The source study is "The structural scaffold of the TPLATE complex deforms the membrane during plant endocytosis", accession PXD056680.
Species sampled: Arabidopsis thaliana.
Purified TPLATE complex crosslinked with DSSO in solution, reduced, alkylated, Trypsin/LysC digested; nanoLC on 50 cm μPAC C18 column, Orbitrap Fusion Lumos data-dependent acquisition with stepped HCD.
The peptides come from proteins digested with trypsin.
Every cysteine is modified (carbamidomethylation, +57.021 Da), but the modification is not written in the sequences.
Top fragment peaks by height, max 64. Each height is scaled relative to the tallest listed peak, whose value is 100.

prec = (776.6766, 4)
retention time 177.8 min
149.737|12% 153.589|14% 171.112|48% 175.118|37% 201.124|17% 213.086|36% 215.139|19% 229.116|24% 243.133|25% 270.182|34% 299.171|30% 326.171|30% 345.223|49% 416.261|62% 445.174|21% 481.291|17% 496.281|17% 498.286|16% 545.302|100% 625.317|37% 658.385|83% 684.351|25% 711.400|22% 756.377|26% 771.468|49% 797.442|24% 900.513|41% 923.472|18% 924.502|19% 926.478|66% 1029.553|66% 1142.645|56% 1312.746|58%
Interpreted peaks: {"y1": 175.12, "y3": 345.22, "y4": 416.26, "y5": 545.30, "y6": 658.39, "y7": 771.47, "y8": 900.51, "y9": 1029.55, "y10": 1142.65, "y12": 1312.75, "b2": 171.11, "b3": 270.18, "b5": 498.29, "b7": 684.35, "b8": 797.44, "b9": 926.48, "int(LD-CO)": 201.12, "int(PD)": 213.09, "int(LE-CO)": 215.14, "int(LD)": 229.12, "int(LE)": 243.13, "int(IQG)": 299.17, "int(PDL)": 326.17, "int(PDLIAD)": 625.32}
Top hit: AVVLDEGLEPDLIADIQGLLEELIEAGLR - 99%
PTMs: none | Calculated mass: 3102.6700 Da | Matched intensity: 86% | Bond coverage: 16 of 28 | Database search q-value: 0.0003 | Observed mass: 3102.677 Da | Order not shown by the fragments: A1-V2, L4-D5, E6-G7, P10-Q17, G18-L19, G27-L28